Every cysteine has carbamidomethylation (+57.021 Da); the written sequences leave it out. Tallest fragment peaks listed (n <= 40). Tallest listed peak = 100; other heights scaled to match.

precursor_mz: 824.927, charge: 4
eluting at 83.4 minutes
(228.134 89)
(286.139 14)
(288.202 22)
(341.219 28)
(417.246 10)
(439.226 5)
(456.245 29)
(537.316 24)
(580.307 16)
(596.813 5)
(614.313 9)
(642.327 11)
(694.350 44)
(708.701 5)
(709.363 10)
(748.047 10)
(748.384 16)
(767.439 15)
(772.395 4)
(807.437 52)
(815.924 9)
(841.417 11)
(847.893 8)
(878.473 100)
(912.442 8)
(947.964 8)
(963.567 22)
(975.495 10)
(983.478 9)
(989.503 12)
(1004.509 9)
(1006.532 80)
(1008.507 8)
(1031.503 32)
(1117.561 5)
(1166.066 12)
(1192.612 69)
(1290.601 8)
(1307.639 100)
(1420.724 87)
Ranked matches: {"PPENILSAYQGTPLPANILDWQALNYEIR": 0.90}
Theoretical neutral mass: 3295.6877 Da
Matched intensity: 73%
Bond coverage: 10 of 28
Source protein: Serum amyloid P-component (APCS, P02743)
Location: 184-212
Taxon: Homo sapiens
Precursor neutral mass: 3295.679 Da
Residues whose order the peaks leave open: P1-I18, I28-R29
Labelled peaks:
288.20 → y2
417.25 → y3
580.31 → y4
694.35 → y5
807.44 → y6
878.47 → y7
1006.53 → y8
1192.61 → y9
596.81 → y9^2
1307.64 → y10
1420.72 → y11
989.50 → y8-NH3
1290.60 → y10-NH3
228.13 → int(NI)
341.22 → int(NIL)
456.25 → int(NILD)

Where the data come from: Organism of origin: Homo sapiens. Sample conditions: material: lung tissue; clinical group: lung adenocarcinoma tumor; method: nanoLC-MS/MS, Q Exactive Plus, data-dependent, label-free. Acquired with HCD fragmentation.